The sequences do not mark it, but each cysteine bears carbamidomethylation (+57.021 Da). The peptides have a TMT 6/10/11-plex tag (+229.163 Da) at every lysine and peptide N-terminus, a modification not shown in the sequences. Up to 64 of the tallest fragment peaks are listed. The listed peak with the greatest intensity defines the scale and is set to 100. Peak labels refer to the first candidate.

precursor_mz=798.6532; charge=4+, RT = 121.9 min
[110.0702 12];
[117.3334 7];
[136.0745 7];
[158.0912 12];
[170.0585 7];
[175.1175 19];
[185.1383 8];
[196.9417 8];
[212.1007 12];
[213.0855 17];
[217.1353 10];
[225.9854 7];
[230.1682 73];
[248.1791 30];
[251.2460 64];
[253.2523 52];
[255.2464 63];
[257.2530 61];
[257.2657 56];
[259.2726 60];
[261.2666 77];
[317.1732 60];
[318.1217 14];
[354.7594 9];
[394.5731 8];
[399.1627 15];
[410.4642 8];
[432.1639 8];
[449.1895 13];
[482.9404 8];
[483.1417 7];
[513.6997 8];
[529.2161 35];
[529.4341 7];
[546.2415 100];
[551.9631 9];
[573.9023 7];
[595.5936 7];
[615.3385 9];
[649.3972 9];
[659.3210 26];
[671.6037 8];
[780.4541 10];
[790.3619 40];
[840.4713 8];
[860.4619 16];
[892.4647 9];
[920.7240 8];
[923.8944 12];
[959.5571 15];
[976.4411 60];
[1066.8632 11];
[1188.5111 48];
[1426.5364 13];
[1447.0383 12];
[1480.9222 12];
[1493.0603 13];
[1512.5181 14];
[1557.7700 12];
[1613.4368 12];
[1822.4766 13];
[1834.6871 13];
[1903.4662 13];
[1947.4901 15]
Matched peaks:
  158.0912 y1-NH3+
  175.1175 y1+
  230.1682 cleaved tag
  318.1217 y2-NH3+
  399.1627 int(PDW)
  432.1639 y3-NH3+
  449.1895 y3+
  529.2161 y4-NH3+
  546.2415 y4+
  659.3210 y5+
  780.4541 b7++
  790.3619 y6+
  860.4619 b8++
  959.5571 b4+
  976.4411 y7+
  1188.5111 y9+
Interpretation: KWADKNECAVNPDWMIPNCR 99%
Chemical formula: C131[13C]12H222N35[15N]3O38S3
Calculated mass: 3190.6083 Da
Explained intensity: 36%
Backbone bonds with an ion: 10 of 19
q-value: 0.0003
Protein: Metalloendopeptidase (MGAL_10B042933, A0A8B6GRQ7)
Location: 571-590
Protein's organism: Mytilus galloprovincialis

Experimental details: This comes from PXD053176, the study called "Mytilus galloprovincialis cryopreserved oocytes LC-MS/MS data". Source species: Mytilus galloprovincialis. Recorded for this sample: material: oocytes; multiplexed conditions: seawater control, DMSO 1.5 M, ethylene glycol 1.5 M, each cryoprotectant with flash freezing or monitored slow freezing; fraction: 7. Enzyme: trypsin. MS used: LTQ Orbitrap Elite.